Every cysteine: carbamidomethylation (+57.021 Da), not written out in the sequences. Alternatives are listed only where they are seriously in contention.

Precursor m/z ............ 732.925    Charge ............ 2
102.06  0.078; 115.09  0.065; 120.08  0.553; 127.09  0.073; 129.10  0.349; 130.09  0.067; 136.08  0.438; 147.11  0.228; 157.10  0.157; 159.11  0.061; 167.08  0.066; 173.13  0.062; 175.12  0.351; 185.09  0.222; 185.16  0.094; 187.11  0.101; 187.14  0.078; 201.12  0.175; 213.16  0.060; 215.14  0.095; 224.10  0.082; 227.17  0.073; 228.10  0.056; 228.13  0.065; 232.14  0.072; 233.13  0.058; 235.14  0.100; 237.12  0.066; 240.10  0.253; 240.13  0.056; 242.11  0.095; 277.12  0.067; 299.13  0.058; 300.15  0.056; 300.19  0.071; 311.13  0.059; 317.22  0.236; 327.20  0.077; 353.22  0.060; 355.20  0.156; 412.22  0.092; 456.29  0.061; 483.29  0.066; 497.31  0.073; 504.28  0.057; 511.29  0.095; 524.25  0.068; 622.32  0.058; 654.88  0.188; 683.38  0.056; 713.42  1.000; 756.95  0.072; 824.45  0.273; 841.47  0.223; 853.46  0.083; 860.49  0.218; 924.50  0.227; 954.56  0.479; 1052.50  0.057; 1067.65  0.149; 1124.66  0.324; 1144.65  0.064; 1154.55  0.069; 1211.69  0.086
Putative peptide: VGPSGLLQPLADGLK
Reliability: near certain
Modifications: none; Formula: C66H113N17O20; Calculated mass: 1463.8348 Da; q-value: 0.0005; Order not shown by the fragments: P9-D12, G13-L14
Annotated peaks: y1+ = 147.11 | y3+ = 317.22 | y7+ = 713.42 | y8+ = 841.47 | y9+ = 954.56 | y10+ = 1067.65 | y11+ = 1124.66 | y12+ = 1211.69 | y13++ = 654.88 | y14++ = 683.38 | b2+ = 157.10 | b6+ = 511.29 | y1-NH3+ = 130.09 | y3-NH3+ = 300.19 | y8-NH3+ = 824.45 | a2+ = 129.10 | a6+ = 483.29 | internal PS-H2O = 167.08 | internal PS = 185.09 | internal GPS-H2O = 224.10 | internal LL = 227.17 | internal GPS = 242.11 | internal GPSG = 299.13 | internal LAD = 300.15 | internal PSGL = 355.20

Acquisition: enzyme=trypsin. Which instrument? Q Exactive HF.